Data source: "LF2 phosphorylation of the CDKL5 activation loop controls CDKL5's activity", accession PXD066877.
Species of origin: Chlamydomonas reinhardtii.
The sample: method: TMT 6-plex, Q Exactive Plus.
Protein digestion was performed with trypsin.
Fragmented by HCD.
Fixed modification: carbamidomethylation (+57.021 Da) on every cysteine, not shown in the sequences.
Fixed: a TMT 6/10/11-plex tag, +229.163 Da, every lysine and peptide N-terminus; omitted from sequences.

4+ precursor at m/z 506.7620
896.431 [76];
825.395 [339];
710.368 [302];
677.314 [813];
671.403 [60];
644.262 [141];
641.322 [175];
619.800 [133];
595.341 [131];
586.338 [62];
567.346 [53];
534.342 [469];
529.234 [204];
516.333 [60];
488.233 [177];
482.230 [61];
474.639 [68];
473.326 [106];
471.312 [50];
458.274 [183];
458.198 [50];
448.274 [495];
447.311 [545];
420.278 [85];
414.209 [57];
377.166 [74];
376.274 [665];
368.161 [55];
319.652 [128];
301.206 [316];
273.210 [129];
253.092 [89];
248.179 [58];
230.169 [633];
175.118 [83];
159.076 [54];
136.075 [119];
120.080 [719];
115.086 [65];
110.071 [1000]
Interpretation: AFFDDAARDDHSAK
Match probability: 0.99
Mods: only the fixed ones | Monoisotopic mass: 2023.0165 Da | Mass error: +1.2 ppm | Share of listed intensity explained: 80% | Cleavages seen: 11 of 13 | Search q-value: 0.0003 | Taxon: Chlamydomonas reinhardtii | Precursor neutral mass: 2023.019 Da | Order not shown by the fragments: A7-D9
Fragment assignments:
896.431 [76] "b(6)";
825.395 [339] "b(5)";
710.368 [302] "b(4)";
677.314 [813] "b(10)++";
671.403 [60] "y(4)";
644.262 [141] "unassigned";
641.322 [175] "unassigned";
619.800 [133] "b(9)++";
595.341 [131] "b(3)";
586.338 [62] "unassigned";
567.346 [53] "a(3)";
534.342 [469] "y(3)";
529.234 [204] "unassigned";
516.333 [60] "y(3)-H2O";
488.233 [177] "unassigned";
482.230 [61] "unassigned";
474.639 [68] "unassigned";
473.326 [106] "unassigned";
471.312 [50] "unassigned";
458.274 [183] "unassigned";
458.198 [50] "int. ARDD";
448.274 [495] "b(2)";
447.311 [545] "y(2)";
420.278 [85] "a(2)";
414.209 [57] "int. DAAR";
377.166 [74] "unassigned";
376.274 [665] "y(1)";
368.161 [55] "unassigned";
319.652 [128] "unassigned";
301.206 [316] "b(1)";
273.210 [129] "a(1)";
253.092 [89] "int. DH";
248.179 [58] "unassigned";
230.169 [633] "tag ion";
175.118 [83] "unassigned";
159.076 [54] "int. SA";
136.075 [119] "unassigned";
120.080 [719] "Imm-F";
115.086 [65] "unassigned";
110.071 [1000] "Imm-H"